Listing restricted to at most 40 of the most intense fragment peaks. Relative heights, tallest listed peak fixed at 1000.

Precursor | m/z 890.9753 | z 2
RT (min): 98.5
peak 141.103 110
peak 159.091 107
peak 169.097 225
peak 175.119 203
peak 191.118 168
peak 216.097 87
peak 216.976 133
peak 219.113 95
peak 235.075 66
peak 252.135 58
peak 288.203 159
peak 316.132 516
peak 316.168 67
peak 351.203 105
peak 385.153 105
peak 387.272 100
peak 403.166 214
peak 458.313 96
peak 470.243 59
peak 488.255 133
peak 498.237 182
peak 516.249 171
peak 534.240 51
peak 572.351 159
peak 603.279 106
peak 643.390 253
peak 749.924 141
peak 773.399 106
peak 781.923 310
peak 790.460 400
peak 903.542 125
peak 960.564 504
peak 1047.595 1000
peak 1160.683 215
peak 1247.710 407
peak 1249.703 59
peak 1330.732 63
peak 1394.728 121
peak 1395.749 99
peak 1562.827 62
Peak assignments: 175.12 y1 | 288.20 y2 | 387.27 y3 | 458.31 y4 | 572.35 y5 | 643.39 y6 | 790.46 y7 | 903.54 y8 | 960.56 y9 | 1047.60 y10 | 1160.68 y11 | 1247.71 y12 | 1562.83 y15 | 781.92 y15++ | 219.11 b2 | 316.17 b3 | 534.24 b5 | 749.92 y15-CH4SO++ | 470.24 b5-CH4SO | 191.12 a2 | 141.10 internal PA-CO | 169.10 internal PA | 235.08 internal M[Oxidation]S | 316.13 internal PAM[Oxidation] | 403.17 internal PAM[Oxidation]S | 516.25 internal PAM[Oxidation]SL | 603.28 internal PAM[Oxidation]SLS
Call: AFPAM[Oxidation]SLSGLFANAVLR
Match probability: 99%
Lower-ranked matches: none
Modified residues: oxidation on M5 | Error: +1.0 ppm | Cleavages seen: 14 of 16 | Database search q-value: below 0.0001

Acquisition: Organism(s): Bos taurus. The enzyme used for digestion was trypsin. Instrument and fragmentation method: Q Exactive HF, HCD.